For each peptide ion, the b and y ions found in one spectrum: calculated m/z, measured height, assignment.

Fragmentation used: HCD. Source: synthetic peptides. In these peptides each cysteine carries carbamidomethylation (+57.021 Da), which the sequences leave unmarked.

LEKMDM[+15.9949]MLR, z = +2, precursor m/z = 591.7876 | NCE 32
<peaks>
1) 175.119		310 y1
2) 243.134		210 b2
3) 288.203		40 y2
4) 371.229		40 b3
5) 406.677		30 y6^2
6) 419.243		70 y3
7) 470.724		1000 y7^2
8) 502.269		310 b4
9) 535.246		310 y8^2
10) 566.279		210 y4
11) 681.306		410 y5
12) 812.346		690 y6
13) 940.441		390 y7
14) 1069.484		70 y8
</peaks>

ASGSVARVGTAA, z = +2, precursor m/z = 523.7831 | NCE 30
<peaks>
1) 159.076		390 b2
2) 161.092		260 y2
3) 262.140		40 y3
4) 303.130		150 b4
5) 372.722		60 y8^2
6) 402.198		40 b5
7) 416.238		40 y9^2
8) 418.230		40 y5
9) 443.741		70 b10^2
10) 479.259		110 b11^2
11) 574.331		230 y6
12) 629.337		120 b7
13) 645.368		1000 y7
14) 728.405		150 b8
15) 744.436		470 y8
16) 785.426		100 b9
17) 831.468		280 y9
18) 886.474		190 b10
19) 888.490		760 y10
20) 957.511		40 b11
21) 975.522		90 y11
</peaks>

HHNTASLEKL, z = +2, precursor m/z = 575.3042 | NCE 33
<peaks>
1) 132.102		60 y1
2) 260.197		710 y2
3) 275.125		890 b2
4) 324.646		100 b6^2
5) 389.168		120 b3
6) 389.239		110 y3
7) 445.709		60 b8^2
8) 490.216		60 b4
9) 502.324		50 y4
10) 506.775		350 y9^2
11) 509.757		80 b9^2
12) 561.253		180 b5
13) 589.356		90 y5
14) 648.285		380 b6
15) 875.483		380 y8
16) 890.411		1000 b8
17) 1012.542		250 y9
</peaks>

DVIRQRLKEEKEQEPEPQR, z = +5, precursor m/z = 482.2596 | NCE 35
<peaks>
1) 175.119		190 y1
2) 200.619		210 y3^2
3) 215.103		20 b2
4) 303.178		120 y2
5) 313.666		30 y5^2
6) 384.727		20 b6^2
7) 400.230		1000 y3
8) 465.940		30 b11^3
9) 505.317		30 b8^2
10) 508.955		50 b12^3
11) 529.273		40 y4
12) 551.641		150 b13^3
13) 569.838		30 b9^2
14) 594.655		190 b14^3
15) 612.346		10 b5
16) 626.326		60 y5
17) 627.006		70 b15^3
18) 634.359		70 b10^2
19) 670.020		10 b16^3
20) 698.407		50 b11^2
21) 762.928		30 b12^2
22) 826.958		30 b13^2
23) 891.479		20 b14^2
</peaks>

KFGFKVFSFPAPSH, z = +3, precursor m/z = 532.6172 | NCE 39
<peaks>
1) 156.077		730 y1
2) 243.109		230 y2
3) 254.629		170 y5^2
4) 276.171		80 b2
5) 328.164		10 y6^2
6) 333.192		40 b3
7) 340.162		1000 y3
8) 411.199		210 y4
9) 480.261		80 b4
10) 508.251		330 y5
11) 608.355		70 b5
12) 655.320		40 y6
13) 707.424		20 b6
14) 742.352		20 y7
15) 854.492		10 b7
16) 889.420		30 y8
17) 941.524		20 b8
18) 988.489		10 y9
</peaks>

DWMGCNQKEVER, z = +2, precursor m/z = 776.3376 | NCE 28
<peaks>
1) 175.119		180 y1
2) 302.114		690 b2
3) 304.162		100 y2
4) 403.230		180 y3
5) 433.154		70 b3
6) 451.738		10 y7^2
7) 490.175		50 b4
8) 531.753		80 y8^2
9) 532.273		200 y4
10) 560.264		580 y9^2
11) 625.784		1000 y10^2
12) 650.206		40 b5
13) 660.367		130 y5
14) 718.824		890 y11^2
15) 788.426		100 y6
16) 892.308		40 b7
17) 902.469		190 y7
18) 1020.403		20 b8
19) 1062.500		130 y8
20) 1119.521		770 y9
21) 1149.445		90 b9
22) 1248.514		50 b10
23) 1250.562		300 y10
24) 1377.556		80 b11
</peaks>

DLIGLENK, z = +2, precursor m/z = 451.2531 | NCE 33
<peaks>
1) 147.113		60 y1
2) 229.118		420 b2
3) 261.156		430 y2
4) 390.198		130 y3
5) 399.224		20 b4
6) 503.282		120 y4
7) 560.304		1000 y5
8) 673.388		540 y6
</peaks>

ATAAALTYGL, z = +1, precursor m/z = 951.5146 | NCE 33
<peaks>
1) 173.092		90 b2
2) 244.129		290 b3
3) 315.166		800 b4
4) 352.187		160 y3
5) 386.203		1000 b5
6) 453.234		120 y4
7) 499.287		200 b6
8) 566.318		110 y5
9) 600.335		230 b7
</peaks>

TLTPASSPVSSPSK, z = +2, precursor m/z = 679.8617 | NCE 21
<peaks>
1) 215.139		280 b2
2) 316.187		380 b3
3) 331.198		40 y3
4) 418.230		20 y4
5) 484.277		20 b5
6) 505.262		20 y5
7) 522.272		1000 y11^2
8) 571.309		20 b6
9) 572.796		770 y12^2
10) 658.341		30 b7
11) 701.383		70 y7
12) 788.415		50 y8
13) 875.447		60 y9
14) 946.484		20 y10
15) 1028.526		10 b11
16) 1043.537		710 y11
17) 1144.584		130 y12
</peaks>

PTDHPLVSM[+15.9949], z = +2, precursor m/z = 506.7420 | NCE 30
<peaks>
1) 166.053		560 y1
2) 199.108		40 b2
3) 253.085		1000 y2
4) 274.627		10 b5^2
5) 314.135		60 b3
6) 331.169		160 b6^2
7) 352.154		110 y3
8) 380.703		90 b7^2
9) 424.219		50 b8^2
10) 451.194		350 b4
11) 465.238		20 y4
12) 548.246		70 b5
13) 562.291		200 y5
14) 661.330		310 b6
15) 760.399		480 b7
16) 814.376		40 y7
17) 847.431		140 b8
18) 915.424		90 y8
</peaks>

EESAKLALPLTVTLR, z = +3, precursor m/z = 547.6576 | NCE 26
<peaks>
1) 175.119		30 y1
2) 244.663		20 y4^2
3) 259.092		60 b2
4) 288.203		30 y2
5) 295.187		50 y5^2
6) 365.193		20 b7^2
7) 389.251		230 y3
8) 400.255		1000 y7^2
9) 421.735		20 b8^2
10) 456.797		30 y8^2
11) 470.261		140 b9^2
12) 488.319		270 y4
13) 526.803		10 b10^2
14) 577.327		20 b11^2
15) 589.367		980 y5
16) 612.906		20 y11^2
17) 658.341		20 b6
18) 691.940		110 y13^2
19) 702.451		290 y6
20) 729.378		140 b7
21) 799.504		600 y7
22) 842.462		350 b8
23) 912.588		20 y8
24) 983.625		20 y9
25) 1052.599		30 b10
</peaks>

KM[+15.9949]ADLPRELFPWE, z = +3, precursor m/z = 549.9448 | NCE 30
<peaks>
1) 148.060		270 y1
2) 334.140		70 y2
3) 431.193		120 y3
4) 462.202		20 b4
5) 479.245		20 b8^2
6) 535.787		180 b9^2
7) 609.321		1000 b10^2
8) 657.847		240 b11^2
9) 686.848		10 y11^2
10) 750.887		130 b12^2
11) 1217.635		20 b10
</peaks>

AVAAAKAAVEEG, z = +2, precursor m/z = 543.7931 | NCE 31
<peaks>
1) 171.113		1000 b2
2) 205.082		190 y2
3) 242.150		440 b3
4) 313.187		160 b4
5) 334.124		60 y3
6) 384.224		130 b5
7) 433.193		30 y4
8) 512.319		170 b6
9) 575.267		20 y6
10) 583.356		460 b7
11) 654.393		240 b8
12) 703.362		110 y7
13) 753.462		210 b9
14) 774.399		200 y8
15) 845.436		240 y9
16) 882.504		200 b10
17) 916.473		640 y10
</peaks>

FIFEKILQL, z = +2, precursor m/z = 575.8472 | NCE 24
<peaks>
1) 132.102		40 y1
2) 260.160		50 y2
3) 261.160		390 b2
4) 373.245		20 y3
5) 408.228		40 b3
6) 445.771		70 y7^2
7) 446.271		30 b7^2
8) 502.313		30 y8^2
9) 510.300		80 b8^2
10) 537.271		20 b4
11) 614.424		70 y5
12) 743.466		100 y6
13) 778.450		40 b6
14) 890.535		1000 y7
15) 891.534		470 b7
16) 1003.619		30 y8
17) 1019.592		70 b8
</peaks>